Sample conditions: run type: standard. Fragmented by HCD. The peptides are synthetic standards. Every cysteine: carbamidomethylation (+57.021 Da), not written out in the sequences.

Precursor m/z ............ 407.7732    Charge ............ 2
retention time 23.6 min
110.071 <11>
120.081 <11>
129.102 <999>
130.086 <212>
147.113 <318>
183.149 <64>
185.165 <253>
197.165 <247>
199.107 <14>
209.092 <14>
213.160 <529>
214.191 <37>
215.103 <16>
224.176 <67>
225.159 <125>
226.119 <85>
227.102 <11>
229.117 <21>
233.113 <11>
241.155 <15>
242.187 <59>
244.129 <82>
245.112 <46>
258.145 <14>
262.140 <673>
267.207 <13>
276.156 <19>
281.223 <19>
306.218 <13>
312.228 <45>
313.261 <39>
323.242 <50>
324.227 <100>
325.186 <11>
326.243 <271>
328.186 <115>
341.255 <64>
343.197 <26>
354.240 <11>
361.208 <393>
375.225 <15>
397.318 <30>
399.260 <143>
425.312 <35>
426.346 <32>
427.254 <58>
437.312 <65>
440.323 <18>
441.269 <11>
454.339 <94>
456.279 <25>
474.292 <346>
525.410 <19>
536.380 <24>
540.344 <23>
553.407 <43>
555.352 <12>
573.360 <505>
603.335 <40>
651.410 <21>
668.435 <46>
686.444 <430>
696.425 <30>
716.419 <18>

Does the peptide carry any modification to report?
No, nothing to report.

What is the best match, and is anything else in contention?
#1 KLVLVDK (prob. 0.99)

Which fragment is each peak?
147.11 (y_1), 262.14 (y_2), 361.21 (y_3), 474.29 (y_4), 573.36 (y_5), 686.44 (y_6), 242.19 (b_2), 341.26 (b_3), 454.34 (b_4), 553.41 (b_5), 668.44 (b_6), 129.10 (y_1-18), 130.09 (y_1-17), 244.13 (y_2-18), 245.11 (y_2-17), 343.20 (y_3-18), 456.28 (y_4-18), 555.35 (y_5-18), 224.18 (b_2-18), 225.16 (b_2-17), 323.24 (b_3-18), 324.23 (b_3-17), 437.31 (b_4-17), 536.38 (b_5-17), 651.41 (b_6-17), 214.19 (a_2), 313.26 (a_3), 426.35 (a_4), 525.41 (a_5), 399.26 (parent-17^2), 215.10 (int VD), 312.23 (int VLV), 326.24 (int LVL), 328.19 (int LVD), 425.31 (int LVLV), 427.25 (int VLVD)
Further peaks fit a co-eluting peptide: VIEVVEK [z=2] - 213.16 (b_2), 276.16 (y_2), 375.23 (y_3), 441.27 (b_4), 603.34 (y_5), 716.42 (y_6)